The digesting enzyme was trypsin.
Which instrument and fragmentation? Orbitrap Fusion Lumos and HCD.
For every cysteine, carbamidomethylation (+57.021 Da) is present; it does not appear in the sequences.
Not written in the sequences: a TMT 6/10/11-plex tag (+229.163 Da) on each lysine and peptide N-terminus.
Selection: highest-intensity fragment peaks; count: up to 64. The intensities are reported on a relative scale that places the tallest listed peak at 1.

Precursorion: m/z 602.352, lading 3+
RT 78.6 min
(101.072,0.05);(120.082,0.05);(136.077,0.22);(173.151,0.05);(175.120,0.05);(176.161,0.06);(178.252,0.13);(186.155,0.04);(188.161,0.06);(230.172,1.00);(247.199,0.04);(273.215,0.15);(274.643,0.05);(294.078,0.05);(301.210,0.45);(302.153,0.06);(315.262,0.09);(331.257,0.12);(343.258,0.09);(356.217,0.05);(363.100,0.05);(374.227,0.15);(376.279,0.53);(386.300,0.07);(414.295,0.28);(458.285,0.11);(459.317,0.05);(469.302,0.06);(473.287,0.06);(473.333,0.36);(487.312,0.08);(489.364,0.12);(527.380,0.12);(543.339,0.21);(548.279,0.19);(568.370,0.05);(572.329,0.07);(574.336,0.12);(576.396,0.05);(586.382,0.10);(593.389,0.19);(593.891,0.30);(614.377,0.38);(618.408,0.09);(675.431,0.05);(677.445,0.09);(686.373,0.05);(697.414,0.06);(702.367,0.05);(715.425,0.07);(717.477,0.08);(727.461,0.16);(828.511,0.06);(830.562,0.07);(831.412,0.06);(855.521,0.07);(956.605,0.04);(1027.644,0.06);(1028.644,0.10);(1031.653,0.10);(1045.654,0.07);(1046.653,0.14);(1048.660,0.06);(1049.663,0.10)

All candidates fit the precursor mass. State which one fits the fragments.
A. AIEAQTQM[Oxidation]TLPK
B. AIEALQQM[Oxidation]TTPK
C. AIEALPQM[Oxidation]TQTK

Option B: AIEALQQM[Oxidation]TTPK. Matched b and y ions by option: 6 for A, 9 for B and 6 for C.

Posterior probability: 99%
Matched peaks:
m/z 230.172: cleaved tag
m/z 376.279: y1
m/z 301.210: b1
m/z 614.377: b4
m/z 473.333: y2
m/z 414.295: b2
m/z 543.339: b3
m/z 727.461: b5
m/z 273.215: a1
m/z 586.382: a4
m/z 855.521: b6
m/z 386.300: a2
m/z 101.072: imm(Q)
m/z 675.431: y4